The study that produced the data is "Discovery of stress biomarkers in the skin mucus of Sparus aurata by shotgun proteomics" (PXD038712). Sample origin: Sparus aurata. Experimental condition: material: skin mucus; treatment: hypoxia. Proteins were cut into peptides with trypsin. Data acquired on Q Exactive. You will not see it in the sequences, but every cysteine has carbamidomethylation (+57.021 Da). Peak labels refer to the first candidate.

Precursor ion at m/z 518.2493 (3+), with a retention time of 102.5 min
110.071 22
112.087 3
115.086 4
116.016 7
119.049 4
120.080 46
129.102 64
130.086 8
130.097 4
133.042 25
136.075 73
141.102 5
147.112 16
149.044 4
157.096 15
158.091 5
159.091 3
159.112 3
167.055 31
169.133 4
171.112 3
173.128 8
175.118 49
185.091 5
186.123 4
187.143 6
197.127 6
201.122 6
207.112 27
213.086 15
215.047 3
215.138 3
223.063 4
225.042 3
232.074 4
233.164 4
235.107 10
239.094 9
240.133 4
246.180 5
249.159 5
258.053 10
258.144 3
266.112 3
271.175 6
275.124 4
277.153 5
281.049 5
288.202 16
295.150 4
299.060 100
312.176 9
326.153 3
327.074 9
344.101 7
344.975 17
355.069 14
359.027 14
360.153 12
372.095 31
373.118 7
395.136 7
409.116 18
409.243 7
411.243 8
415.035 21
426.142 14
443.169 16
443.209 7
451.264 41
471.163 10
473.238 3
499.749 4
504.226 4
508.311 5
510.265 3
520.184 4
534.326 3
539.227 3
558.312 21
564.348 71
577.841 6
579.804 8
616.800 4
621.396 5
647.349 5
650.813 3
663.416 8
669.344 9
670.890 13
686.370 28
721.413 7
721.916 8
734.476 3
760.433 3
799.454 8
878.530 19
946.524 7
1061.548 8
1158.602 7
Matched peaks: y1 +R = 175.118, y2 +H = 312.176, y3 +V = 411.243, y4 +F = 558.312, y5 +Q = 686.370, y6 +I = 799.454, y7 +F = 946.524, y8 +D = 1061.548, y9 +P = 1158.602, y9^2 = 579.804, b2 +YA = 235.107, b3 +C = 395.136, y1-NH3 = 158.091, y2-NH3 = 295.150, y5-NH3 = 669.344, y10-H2O^2 = 650.813, a2 = 207.112, int. PDF = 360.153, int. CPD = 373.118, int. PDFI = 473.238, int. CPDF = 520.184, imm. H = 110.071, imm. R-NH3 = 112.087, imm. F = 120.080, imm. C(cam) = 133.042, imm. Y = 136.075
Peptide matches:
  YACPDFIQFVHR: 0.99
Modified residues: only the fixed ones
Molecular formula: C72H101N19O18S
Calculated mass: 1551.7293 Da
Intensity explained: 33%
Backbone bonds with an ion: 10 of 11
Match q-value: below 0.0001
Source protein: Acetyl-coenzyme A synthetase (acss1, A0A671V0U7)
Residues: 626-637
Precursor neutral mass: 1551.726 Da
Order taken from the database: Y1-A2